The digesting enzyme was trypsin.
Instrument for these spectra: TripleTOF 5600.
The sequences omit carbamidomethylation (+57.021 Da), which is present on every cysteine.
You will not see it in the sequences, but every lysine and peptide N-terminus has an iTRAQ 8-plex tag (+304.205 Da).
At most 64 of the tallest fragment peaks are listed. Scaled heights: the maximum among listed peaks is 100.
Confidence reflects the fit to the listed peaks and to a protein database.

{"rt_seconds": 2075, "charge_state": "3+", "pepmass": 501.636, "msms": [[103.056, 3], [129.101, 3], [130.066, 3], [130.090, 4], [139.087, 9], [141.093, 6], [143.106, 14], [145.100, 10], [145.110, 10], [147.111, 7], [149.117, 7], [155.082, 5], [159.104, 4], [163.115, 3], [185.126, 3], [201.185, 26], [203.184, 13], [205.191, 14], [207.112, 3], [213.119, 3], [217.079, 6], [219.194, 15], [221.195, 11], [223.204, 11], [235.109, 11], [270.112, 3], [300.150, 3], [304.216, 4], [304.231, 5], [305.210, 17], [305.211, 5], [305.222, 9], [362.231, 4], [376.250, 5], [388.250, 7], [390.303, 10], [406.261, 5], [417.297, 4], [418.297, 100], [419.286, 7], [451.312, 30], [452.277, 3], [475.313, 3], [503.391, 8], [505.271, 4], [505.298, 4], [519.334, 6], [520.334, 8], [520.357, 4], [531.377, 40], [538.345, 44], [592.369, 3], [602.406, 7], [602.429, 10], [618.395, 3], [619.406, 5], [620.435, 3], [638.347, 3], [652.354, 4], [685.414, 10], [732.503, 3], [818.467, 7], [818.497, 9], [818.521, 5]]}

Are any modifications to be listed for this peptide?
Modifications to report: none.

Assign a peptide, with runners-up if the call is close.
* LLATDFSK (confidence 99%)

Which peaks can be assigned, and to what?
[(451.312, "y1"), (538.345, "y2"), (685.414, "y3"), (418.297, "b1"), (531.377, "b2"), (602.429, "b3"), (818.497, "b5"), (520.334, "y2-H2O"), (390.303, "a1"), (503.391, "a2"), (185.126, "internal LA"), (207.112, "internal FS-CO"), (217.079, "internal TD"), (235.109, "internal FS"), (305.210, "tag ion")]

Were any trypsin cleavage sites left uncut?
None were missed.

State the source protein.
Protein AMBP (AMBP, E1CJT2), residues 219 to 226.

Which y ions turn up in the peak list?
y1, y2 and y3.